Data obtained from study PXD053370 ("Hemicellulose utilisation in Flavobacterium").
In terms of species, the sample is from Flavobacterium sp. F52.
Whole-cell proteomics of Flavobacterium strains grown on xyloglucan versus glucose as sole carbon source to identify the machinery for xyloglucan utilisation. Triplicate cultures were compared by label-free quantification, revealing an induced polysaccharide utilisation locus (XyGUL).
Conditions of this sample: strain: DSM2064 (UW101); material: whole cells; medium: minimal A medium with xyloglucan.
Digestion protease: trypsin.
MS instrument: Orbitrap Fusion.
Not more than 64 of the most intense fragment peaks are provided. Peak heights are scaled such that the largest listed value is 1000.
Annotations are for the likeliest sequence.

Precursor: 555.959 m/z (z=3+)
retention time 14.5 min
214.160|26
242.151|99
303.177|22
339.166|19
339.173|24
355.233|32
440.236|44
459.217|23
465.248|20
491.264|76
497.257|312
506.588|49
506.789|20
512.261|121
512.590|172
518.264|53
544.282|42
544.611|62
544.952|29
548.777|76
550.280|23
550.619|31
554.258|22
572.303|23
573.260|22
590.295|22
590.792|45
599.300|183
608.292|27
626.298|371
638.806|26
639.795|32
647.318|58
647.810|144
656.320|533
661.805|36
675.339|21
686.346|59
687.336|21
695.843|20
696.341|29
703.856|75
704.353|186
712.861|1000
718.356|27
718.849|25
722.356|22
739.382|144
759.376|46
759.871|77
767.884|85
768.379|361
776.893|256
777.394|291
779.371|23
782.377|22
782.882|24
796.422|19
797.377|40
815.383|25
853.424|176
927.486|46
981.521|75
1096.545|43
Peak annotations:
y2	303.177
y3	440.236
y4	497.257
y5	626.298
y6	739.382
y7	853.424
y8	981.521
y8^2	491.264
y9	1096.545
y9^2	548.777
y10^2	599.300
y11^2	656.320
y12^2	712.861
y13^2	776.893
y13^3	518.264
b2	242.151
b3	355.233
b8	927.486
y5-H2O	608.292
y6-NH3	722.356
y10-H2O^2	590.295
y10-NH3^2	590.792
y11-H2O^2	647.318
y11-NH3^2	647.810
y12-H2O^2	703.856
y12-NH3^2	704.353
y13-H2O^2	767.884
y13-NH3^2	768.379
b7-NH3	796.422
prec-NH3^3	550.280
internal-NTDK	459.217
prec-NH3^3 M+1	550.619
y13^2 M+1	777.394
What it could be:
1. IQINTDKNIEGHQR	0.99
Elemental formula: C69H116N24O24
Calculated mass: 1664.8594 Da
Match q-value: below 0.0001
Precursor neutral mass: 1664.855 Da
Residues the ladder does not order: Q13-R14